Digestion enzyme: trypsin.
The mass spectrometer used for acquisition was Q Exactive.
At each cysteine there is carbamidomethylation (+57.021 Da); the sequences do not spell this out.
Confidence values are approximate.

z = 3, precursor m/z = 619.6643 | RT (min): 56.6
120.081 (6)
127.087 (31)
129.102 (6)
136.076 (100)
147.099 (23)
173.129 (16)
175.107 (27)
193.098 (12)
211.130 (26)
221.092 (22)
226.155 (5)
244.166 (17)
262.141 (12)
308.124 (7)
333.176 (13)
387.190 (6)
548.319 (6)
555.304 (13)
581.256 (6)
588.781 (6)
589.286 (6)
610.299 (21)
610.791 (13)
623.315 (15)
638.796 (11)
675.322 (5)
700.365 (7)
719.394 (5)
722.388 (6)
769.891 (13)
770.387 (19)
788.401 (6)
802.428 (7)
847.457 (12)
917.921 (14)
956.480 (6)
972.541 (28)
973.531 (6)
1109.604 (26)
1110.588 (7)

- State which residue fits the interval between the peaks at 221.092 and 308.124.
  They sit 87.032 apart, and that matches serine (S) (residue mass 87.032).

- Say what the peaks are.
  y2 +DK 262.141 | y3 +A 333.176 | y7 802.428 | y9 +GI 972.541 | y10 +H 1109.604 | y10++ 555.304 | y16++ 847.457 | b2 +YG 221.092 | b3 +S 308.124 | y1-H2O 129.102 | a2 193.098 | int. GSIE 387.190 | imm Y 136.076

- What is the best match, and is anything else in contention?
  {"YGSIEVVHGINLEIADK": 0.99}

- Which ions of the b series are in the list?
  b2 and b3.

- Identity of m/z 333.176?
  The peak at m/z 333.176 is y3: the last 3 residues (ADK), charge 1+.

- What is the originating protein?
  Sugar ABC transporter, ATP-binding protein (BruAb1_0233, Q57FE4), residues 13 to 29.

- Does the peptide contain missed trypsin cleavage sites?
  No, none.